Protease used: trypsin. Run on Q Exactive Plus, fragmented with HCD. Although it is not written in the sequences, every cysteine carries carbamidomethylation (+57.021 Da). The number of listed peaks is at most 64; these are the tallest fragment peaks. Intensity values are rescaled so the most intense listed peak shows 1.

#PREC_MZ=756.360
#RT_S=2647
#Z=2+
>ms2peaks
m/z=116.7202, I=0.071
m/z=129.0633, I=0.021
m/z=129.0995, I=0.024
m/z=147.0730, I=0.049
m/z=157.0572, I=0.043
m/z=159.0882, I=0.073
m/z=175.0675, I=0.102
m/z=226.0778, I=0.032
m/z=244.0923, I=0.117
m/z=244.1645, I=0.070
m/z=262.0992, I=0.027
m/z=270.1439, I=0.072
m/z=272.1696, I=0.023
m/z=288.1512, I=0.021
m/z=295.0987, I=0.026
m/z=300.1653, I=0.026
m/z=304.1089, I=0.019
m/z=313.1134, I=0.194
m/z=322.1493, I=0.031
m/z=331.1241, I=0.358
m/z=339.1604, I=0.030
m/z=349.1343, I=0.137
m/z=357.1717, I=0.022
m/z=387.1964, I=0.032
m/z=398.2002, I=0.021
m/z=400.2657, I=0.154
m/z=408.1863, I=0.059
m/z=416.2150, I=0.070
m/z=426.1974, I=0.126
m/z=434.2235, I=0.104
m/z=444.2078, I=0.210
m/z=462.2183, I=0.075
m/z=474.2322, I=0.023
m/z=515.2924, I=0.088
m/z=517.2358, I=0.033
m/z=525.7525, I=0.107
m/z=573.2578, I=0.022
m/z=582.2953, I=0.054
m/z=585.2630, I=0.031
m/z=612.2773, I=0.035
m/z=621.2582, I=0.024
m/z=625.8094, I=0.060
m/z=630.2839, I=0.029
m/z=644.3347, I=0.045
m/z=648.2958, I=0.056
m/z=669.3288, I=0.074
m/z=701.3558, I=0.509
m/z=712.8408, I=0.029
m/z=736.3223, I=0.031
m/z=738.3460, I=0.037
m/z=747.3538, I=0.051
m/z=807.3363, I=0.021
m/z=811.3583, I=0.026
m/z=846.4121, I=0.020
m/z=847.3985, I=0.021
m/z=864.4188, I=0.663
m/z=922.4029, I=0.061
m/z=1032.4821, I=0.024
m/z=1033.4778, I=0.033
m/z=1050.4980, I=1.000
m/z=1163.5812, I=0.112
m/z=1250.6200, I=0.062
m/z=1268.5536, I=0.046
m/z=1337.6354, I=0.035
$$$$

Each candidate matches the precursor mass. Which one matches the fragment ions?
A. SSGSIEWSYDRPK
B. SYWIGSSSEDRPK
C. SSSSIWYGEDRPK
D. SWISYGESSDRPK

C, sequence SSSSIWYGEDRPK.

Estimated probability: 0.99
Marked peaks: 244.1645 -> y2+, 400.2657 -> y3+, 515.2924 -> y4+, 644.3347 -> y5+, 701.3558 -> y6+, 864.4188 -> y7+, 1050.4980 -> y8+, 525.7525 -> y8++, 1163.5812 -> y9+, 582.2953 -> y9++, 1250.6200 -> y10+, 625.8094 -> y10++, 1337.6354 -> y11+, 669.3288 -> y11++, 712.8408 -> y12++, 262.0992 -> b3+, 349.1343 -> b4+, 462.2183 -> b5+, 648.2958 -> b6+, 811.3583 -> b7+, 1268.5536 -> b11+, 846.4121 -> y7-H2O+, 847.3985 -> y7-NH3+, 1032.4821 -> y8-H2O+, 1033.4778 -> y8-NH3+, 517.2358 -> y8-NH3++, 244.0923 -> b3-H2O+, 331.1241 -> b4-H2O+, 444.2078 -> b5-H2O+, 630.2839 -> b6-H2O+, 434.2235 -> a5+, 747.3538 -> parent-H2O++, 474.2322 -> int. SSIW